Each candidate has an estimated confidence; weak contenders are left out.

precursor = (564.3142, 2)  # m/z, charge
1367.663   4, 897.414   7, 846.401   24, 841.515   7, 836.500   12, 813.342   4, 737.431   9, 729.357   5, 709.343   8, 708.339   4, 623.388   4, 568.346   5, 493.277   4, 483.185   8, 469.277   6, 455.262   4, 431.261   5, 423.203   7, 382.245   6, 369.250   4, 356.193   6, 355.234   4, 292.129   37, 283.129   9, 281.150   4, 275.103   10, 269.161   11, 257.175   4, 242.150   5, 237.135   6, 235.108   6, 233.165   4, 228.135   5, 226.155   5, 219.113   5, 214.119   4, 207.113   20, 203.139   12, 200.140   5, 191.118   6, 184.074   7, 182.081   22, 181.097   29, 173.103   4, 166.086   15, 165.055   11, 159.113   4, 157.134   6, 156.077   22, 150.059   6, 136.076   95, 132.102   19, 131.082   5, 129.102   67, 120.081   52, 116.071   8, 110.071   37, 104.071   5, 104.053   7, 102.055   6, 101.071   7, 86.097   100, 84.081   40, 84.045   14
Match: YQVNIQIIH
Reliability: very high, 99%
Chemical formula: C52H82N14O14 | Monoisotopic mass: 1126.6135 Da | Precursor error: +0.3 ppm | Cleavages seen: 6 of 8 | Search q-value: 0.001 | Species: Homo sapiens | Precursor neutral mass: 1126.614 Da
Peaks accounted for: 156.077 (y1), 269.161 (y2), 382.245 (y3), 623.388 (y5), 737.431 (y6), 836.500 (y7), 292.129 (b2), 493.277 (y4-17), 275.103 (b2-17), 729.357 (b6-17), 355.234 (IQI internal), 356.193 (NIQ internal), 455.262 (QVNI internal), 469.277 (NIQI internal), 84.045 (imm(Q-17)), 86.097 (imm(L/I)), 101.071 (imm(Q)), 110.071 (imm(H)), 136.076 (imm(Y))

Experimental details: The study's record names Homo sapiens and Human immunodeficiency virus 1. Recorded for this sample: strain: CD4.221-C*12:02; material: B lymphoblastoid cells; treatment: HIV-1 NL4-3 PolV472A infection; genotype: virus Pol V472A mutant; time: 3 days post infection; extract: HLA class I peptides (W6/32 immunoprecipitation); fraction: even fraction pool. Undigested sample; no protease applied. The instrument in this experiment was Q Exactive HF.